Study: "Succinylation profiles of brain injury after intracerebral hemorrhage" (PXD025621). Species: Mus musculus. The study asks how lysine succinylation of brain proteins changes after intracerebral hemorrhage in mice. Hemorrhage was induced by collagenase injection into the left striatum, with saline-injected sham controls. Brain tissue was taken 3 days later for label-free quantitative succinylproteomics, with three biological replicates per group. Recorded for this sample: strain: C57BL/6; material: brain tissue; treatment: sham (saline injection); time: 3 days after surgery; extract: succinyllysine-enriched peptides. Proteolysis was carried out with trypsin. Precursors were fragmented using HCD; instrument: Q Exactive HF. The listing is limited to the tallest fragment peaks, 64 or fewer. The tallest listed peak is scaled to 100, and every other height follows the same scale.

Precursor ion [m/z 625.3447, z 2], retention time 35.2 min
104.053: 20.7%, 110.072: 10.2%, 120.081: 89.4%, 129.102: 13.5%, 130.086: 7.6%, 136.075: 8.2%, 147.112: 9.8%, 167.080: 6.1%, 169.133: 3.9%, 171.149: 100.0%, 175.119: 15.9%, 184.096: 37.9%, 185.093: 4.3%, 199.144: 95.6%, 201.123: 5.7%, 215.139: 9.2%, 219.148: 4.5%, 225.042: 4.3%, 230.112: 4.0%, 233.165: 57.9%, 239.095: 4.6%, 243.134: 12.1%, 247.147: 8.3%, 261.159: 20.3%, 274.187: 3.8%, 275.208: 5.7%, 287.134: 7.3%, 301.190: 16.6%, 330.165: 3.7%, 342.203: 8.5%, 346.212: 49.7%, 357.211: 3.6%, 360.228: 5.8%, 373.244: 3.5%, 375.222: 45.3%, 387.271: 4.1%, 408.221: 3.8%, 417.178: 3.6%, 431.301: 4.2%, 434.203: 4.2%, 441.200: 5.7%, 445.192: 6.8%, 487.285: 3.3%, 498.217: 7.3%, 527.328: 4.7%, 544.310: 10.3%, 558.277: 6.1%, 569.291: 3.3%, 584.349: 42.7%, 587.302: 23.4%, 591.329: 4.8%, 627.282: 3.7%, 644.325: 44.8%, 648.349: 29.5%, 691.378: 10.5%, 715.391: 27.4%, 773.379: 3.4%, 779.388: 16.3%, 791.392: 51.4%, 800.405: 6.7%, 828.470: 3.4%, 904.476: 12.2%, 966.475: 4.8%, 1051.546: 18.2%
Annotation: 147.11 y1; 375.22 y2; 587.30 y4; 644.33 y5; 791.39 y6; 904.48 y7; 1051.55 y8; 199.14 b2; 346.21 b3; 129.10 y1-H2O; 130.09 y1-NH3; 357.21 y2-H2O; 569.29 y4-H2O; 773.38 y6-H2O; 171.15 a2; 233.17 internal FI-CO; 261.16 internal FI; 360.23 internal VFI; 417.18 internal FGPD; 441.20 internal PDK[Succinyl]; 498.22 internal GPDK[Succinyl]; 120.08 F immonium
Candidates, best first:
- VVFIFGPDK[Succinyl]K (0.99)
Explained intensity: 62%
Bond coverage: 7 of 9
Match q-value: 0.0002
Protein match: Peroxiredoxin-6 (Prdx6, O08709)
Location: 133-142
Stretches of unproven order: P7-D8